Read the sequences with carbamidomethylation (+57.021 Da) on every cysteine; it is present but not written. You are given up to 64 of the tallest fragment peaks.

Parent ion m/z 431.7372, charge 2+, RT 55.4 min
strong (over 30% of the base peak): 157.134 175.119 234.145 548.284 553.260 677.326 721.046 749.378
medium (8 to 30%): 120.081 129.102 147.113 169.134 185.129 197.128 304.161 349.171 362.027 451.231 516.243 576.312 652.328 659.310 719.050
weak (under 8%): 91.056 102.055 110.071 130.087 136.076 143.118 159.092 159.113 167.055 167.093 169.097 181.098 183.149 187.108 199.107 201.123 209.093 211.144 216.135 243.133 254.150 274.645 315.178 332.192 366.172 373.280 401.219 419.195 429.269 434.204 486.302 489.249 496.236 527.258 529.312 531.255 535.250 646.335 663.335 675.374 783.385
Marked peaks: 120.081: imm. F; 129.102: y1-H2O; 130.087: y1-NH3; 147.113: y1; 183.149: a2; 211.144: b2; 216.135: y2-H2O; 234.145: y2; 254.150: int. PVG; 349.171: y3; 401.219: int. PVGF; 419.195: int. VGFN(deam); 496.236: y4; 516.243: int. PVGFN(deam); 535.250: y5-H2O; 553.260: y5; 652.328: y6; 749.378: y7
Sequences that fit:
#1 IPVGFN(deam)SK - very high, 99%
Formula: C40H63N9O12 | Error: +0.3 ppm | Share of listed intensity explained: 33% | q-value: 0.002 | Protein: Amine oxidase domain-containing protein (g.27989, A0A1B6H337) | Protein positions: 367-374

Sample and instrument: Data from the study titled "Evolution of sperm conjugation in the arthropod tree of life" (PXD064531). Experimental condition: organism: Cuerna striata; material: spermatostyles (pooled from several males); extract: SDS-PAGE gel slice, in-gel tryptic digest; fraction: gel slice 3. Enzyme used for proteolysis: trypsin. Source instrument: Orbitrap Fusion Lumos.